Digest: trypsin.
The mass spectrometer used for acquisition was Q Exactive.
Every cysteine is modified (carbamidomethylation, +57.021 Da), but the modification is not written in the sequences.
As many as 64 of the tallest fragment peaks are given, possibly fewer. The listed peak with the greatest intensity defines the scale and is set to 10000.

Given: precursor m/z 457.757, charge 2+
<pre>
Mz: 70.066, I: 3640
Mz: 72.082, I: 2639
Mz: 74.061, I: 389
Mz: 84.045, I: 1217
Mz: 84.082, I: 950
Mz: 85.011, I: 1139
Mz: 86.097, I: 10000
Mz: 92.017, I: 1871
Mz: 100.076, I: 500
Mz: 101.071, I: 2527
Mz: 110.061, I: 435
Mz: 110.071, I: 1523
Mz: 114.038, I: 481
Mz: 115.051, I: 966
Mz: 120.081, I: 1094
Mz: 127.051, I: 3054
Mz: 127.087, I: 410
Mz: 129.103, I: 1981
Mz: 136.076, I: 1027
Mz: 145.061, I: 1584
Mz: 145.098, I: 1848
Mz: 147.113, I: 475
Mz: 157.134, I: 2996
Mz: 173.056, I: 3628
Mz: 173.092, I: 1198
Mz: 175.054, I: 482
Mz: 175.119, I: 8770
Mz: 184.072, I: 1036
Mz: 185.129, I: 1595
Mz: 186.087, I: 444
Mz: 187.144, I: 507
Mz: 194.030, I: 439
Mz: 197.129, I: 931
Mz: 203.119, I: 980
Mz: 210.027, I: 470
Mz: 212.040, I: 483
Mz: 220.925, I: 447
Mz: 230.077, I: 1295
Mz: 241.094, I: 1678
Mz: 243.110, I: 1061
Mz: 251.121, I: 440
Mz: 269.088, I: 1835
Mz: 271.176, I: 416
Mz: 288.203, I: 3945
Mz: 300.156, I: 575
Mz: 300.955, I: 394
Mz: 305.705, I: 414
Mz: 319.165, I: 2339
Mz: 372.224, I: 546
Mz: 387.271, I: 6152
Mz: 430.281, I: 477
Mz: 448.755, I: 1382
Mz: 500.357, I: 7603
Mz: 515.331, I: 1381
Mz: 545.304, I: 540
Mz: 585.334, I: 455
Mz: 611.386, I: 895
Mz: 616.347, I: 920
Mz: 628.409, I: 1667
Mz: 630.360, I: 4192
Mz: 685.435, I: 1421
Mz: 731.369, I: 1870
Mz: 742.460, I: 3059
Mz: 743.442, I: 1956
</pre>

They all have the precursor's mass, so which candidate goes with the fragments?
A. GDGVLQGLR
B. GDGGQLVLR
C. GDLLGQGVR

B
Matches among the b and y ions: 6 for A, 9 for B and 3 for C.

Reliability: 99%
Fragment ions: imm(V) at 72.082, imm(Q-17) at 84.045, imm(L/I) at 86.097, imm(Q) at 101.071, GG internal at 115.051, a2 at 145.061, b2 at 173.056, y1 at 175.119, GQ internal at 186.087, b3 at 230.077, GGQ internal at 243.110, b4-18 at 269.088, y2-17 at 271.176, y2 at 288.203, y3 at 387.271, prec-18(2+) at 448.755, y4 at 500.357, y5-17 at 611.386, y5 at 628.409, y6 at 685.435, y7 at 742.460